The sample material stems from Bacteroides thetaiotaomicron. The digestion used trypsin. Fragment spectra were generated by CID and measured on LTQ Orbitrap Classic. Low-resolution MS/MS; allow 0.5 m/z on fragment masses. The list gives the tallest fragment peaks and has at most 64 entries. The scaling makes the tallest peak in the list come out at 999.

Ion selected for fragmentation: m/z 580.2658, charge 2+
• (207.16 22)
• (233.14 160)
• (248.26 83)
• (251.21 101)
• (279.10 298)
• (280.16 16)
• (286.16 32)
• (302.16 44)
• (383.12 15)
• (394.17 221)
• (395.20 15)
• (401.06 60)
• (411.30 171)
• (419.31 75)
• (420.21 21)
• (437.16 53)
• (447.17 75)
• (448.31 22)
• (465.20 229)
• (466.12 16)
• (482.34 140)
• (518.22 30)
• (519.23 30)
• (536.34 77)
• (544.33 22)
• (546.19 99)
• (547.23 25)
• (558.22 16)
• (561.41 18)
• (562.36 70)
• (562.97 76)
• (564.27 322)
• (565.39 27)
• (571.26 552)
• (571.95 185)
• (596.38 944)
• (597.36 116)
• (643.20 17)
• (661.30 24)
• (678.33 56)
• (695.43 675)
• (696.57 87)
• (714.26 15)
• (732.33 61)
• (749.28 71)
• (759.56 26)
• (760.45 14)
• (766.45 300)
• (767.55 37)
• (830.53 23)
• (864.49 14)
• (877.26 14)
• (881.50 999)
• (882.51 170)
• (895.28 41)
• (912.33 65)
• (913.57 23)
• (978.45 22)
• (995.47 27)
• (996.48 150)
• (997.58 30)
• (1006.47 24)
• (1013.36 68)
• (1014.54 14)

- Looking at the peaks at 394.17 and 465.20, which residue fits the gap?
  Gap 71.03: alanine (A), residue mass 71.04.

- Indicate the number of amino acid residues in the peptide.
  Residues: 10.

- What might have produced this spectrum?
  YDDAVNAYTK
Reliability: 99%

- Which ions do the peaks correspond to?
  248.26 = y2, 251.21 = a2, 279.10 = b2, 394.17 = b3, 395.20 = b3 iso1, 411.30 = y3, 437.16 = a4, 447.17 = b4-H2O, 448.31 = b4-H2O iso1, 465.20 = b4, 466.12 = b4 iso1, 482.34 = y4, 536.34 = a5, 546.19 = b5-H2O, 547.23 = b5-H2O iso1, 564.27 = b5, 565.39 = b5 iso1, 571.26 = p-H2O²⁺, 596.38 = y5, 597.36 = y5 iso1, 661.30 = b6-NH3, 678.33 = b6, 695.43 = y6, 696.57 = y6 iso1, 732.33 = b7-NH3, 749.28 = b7, 766.45 = y7, 767.55 = y7 iso1, 881.50 = y8, 882.51 = y8 iso1, 912.33 = b8, 978.45 = y9-H2O, 995.47 = b9-H2O, 996.48 = y9, 997.58 = y9 iso1, 1013.36 = b9, 1014.54 = b9 iso1

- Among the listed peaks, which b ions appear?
  b2, b3, b4, b5, b6, b7, b8 and b9.

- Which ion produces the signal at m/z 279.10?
  The annotation at m/z 279.10 is b2, which stands for the first 2 residues (YD), charge 1+.

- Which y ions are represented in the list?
  y2, y3, y4, y5, y6, y7, y8 and y9.

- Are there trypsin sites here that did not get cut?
  No site was missed.